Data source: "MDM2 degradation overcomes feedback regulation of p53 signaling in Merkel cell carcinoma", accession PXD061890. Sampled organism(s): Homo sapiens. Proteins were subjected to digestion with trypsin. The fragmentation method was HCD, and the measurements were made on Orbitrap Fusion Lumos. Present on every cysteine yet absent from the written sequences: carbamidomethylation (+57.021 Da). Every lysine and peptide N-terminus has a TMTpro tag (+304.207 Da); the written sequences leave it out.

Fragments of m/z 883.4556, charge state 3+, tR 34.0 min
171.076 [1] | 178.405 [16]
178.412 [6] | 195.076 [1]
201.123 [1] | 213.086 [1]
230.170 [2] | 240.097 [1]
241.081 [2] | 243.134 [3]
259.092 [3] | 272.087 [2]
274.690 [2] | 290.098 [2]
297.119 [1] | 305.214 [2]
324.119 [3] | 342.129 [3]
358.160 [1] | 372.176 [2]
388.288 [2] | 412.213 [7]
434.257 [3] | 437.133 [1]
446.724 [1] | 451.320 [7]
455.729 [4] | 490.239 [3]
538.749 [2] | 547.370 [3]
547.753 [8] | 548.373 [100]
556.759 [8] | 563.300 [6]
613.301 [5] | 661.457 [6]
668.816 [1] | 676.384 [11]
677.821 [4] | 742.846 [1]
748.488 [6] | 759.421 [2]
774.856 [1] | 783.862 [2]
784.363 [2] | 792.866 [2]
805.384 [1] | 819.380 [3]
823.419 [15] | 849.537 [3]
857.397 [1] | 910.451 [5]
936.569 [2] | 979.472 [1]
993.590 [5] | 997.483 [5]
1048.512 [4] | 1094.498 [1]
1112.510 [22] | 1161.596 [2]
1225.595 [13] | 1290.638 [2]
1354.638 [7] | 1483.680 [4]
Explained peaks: y1 (451.32), y2 (548.37), y2(2+) (274.69), y3 (661.46), y4 (748.49), y5 (849.54), y6 (936.57), y7 (993.59), b1 (434.26), b2 (563.30), b3 (676.38), b4 (823.42), b5 (910.45), b6 (997.48), b7 (1112.51), b8 (1225.60), b9 (1354.64), b10 (1483.68), b4-CH4SO (759.42), b6-H2O (979.47), b7-CH4SO (1048.51), b7-H2O (1094.50), b8-CH4SO (1161.60), b9-CH4SO (1290.64), SI internal (201.12), EE-H2O internal (241.08), EL internal (243.13), EE internal (259.09), SSD-H2O internal (272.09), SSD internal (290.10), DLE internal (358.16), LEE internal (372.18), M[Oxidation]SSD internal (437.13), intact tag (305.21)
Best hit: EELM[Oxidation]SSDLEETAGSTSIPK
How sure: 99%
Modifications: oxidation on M4
Molecular formula: C99[13C]14H188N22[15N]4O43S
Monoisotopic mass: 2647.3395 Da
Error: +2.0 ppm
Matched intensity: 72%
Cleavages seen: 17 of 18
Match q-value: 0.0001
Taxon: Homo sapiens